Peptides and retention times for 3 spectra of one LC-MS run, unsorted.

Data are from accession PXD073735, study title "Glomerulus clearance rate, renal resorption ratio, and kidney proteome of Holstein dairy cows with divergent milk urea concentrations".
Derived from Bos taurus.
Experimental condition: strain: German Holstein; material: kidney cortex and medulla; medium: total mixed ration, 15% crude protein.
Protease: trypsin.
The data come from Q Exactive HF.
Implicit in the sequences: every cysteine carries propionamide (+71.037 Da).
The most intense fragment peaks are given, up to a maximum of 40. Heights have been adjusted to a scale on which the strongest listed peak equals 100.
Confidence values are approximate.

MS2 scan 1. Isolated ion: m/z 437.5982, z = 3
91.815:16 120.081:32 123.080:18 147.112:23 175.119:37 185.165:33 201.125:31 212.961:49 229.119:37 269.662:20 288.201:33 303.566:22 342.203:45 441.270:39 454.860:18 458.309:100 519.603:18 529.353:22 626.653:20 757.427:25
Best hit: IDIVINNAGILR - 99%
Annotated peaks: {"175.119": "y(1)", "288.201": "y(2)", "458.309": "y(4)", "757.427": "y(7)", "229.119": "b(2)", "342.203": "b(3)", "441.270": "b(4)", "201.125": "a(2)"}
RT (min): 66.2

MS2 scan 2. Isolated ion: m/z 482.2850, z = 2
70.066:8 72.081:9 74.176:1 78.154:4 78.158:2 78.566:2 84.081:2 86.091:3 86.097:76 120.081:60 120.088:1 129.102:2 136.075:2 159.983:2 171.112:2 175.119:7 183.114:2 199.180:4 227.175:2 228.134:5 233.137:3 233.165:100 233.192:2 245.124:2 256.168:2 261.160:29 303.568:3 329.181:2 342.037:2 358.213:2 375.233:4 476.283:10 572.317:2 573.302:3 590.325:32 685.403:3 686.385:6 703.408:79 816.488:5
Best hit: FILNTLSR - 99%
Annotated peaks: {"175.119": "y(1)", "375.233": "y(3)", "476.283": "y(4)", "590.325": "y(5)", "703.408": "y(6)", "816.488": "y(7)", "261.160": "b(2)", "245.124": "y(2)-NH3", "573.302": "y(5)-NH3", "686.385": "y(6)-NH3", "233.165": "a(2)", "199.180": "int. IL-CO", "227.175": "int. IL", "228.134": "int. LN", "329.181": "int. LNT", "86.097": "immonium L/I", "120.081": "immonium F"}
RT (min): 52.4

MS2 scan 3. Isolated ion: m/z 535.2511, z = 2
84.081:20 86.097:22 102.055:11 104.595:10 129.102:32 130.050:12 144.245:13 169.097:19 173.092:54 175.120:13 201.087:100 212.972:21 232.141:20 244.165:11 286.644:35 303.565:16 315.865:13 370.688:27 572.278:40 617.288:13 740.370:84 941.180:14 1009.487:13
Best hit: AEEPAPQDGR - 99%
Annotated peaks: {"175.120": "y(1)", "232.141": "y(2)", "572.278": "y(5)", "286.644": "y(5)++", "740.370": "y(7)", "370.688": "y(7)++", "201.087": "b(2)", "173.092": "a(2)", "169.097": "int. PA", "102.055": "immonium E"}
RT (min): 11.8